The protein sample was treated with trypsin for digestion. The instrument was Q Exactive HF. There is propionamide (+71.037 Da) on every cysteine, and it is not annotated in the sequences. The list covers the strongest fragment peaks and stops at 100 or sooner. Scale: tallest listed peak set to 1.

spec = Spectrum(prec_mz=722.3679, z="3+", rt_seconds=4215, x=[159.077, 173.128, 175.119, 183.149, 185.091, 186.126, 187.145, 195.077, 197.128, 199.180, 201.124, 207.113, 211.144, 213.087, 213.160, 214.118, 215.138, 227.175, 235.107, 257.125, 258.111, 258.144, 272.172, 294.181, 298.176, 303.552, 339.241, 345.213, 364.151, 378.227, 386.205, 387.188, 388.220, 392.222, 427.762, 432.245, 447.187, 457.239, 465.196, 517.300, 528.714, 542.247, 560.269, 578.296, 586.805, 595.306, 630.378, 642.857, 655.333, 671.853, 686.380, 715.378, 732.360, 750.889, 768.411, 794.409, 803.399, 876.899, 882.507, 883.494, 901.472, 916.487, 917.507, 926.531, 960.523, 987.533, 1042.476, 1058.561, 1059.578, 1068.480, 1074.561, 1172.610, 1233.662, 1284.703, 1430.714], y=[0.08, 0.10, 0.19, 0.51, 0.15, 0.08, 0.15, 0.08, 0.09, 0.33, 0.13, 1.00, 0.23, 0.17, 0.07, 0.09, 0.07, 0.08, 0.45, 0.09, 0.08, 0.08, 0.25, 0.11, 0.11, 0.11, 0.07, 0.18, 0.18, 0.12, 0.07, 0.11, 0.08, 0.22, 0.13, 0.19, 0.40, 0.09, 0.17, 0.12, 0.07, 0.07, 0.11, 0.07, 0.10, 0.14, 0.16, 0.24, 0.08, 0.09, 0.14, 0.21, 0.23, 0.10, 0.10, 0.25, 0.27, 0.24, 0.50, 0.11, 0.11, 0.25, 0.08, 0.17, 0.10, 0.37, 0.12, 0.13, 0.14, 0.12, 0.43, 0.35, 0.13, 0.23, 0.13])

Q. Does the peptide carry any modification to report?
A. The answer is no.

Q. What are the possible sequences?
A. SFETISASGLNAALAHYSPTK (secure)

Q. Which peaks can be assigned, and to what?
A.
345.213	y_3
432.245	y_4
595.306	y_5
732.360	y_6
803.399	y_7
916.487	y_8
987.533	y_9
1058.561	y_10
1172.610	y_11
586.805	y_11^2+
671.853	y_13^2+
715.378	y_14^2+
750.889	y_15^2+
794.409	y_16^2+
901.472	y_18^2+
235.107	b_2
364.151	b_3
465.196	b_4
578.296	y_11-NH3^2+
447.187	b_4-H2O
560.269	b_5-H2O
207.113	a_2
159.077	int(SA)
173.128	int(IS-CO)
185.091	int(SP)
187.145	int(TI-CO)
197.128	int(TI-H2O)
201.124	int(IS)
215.138	int(TI)
257.125	int(NAA)
258.144	int(SGL)

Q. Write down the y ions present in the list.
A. y3, y4, y5, y6, y7, y8, y9, y10, y11, y13, y14, y15, y16 and y18.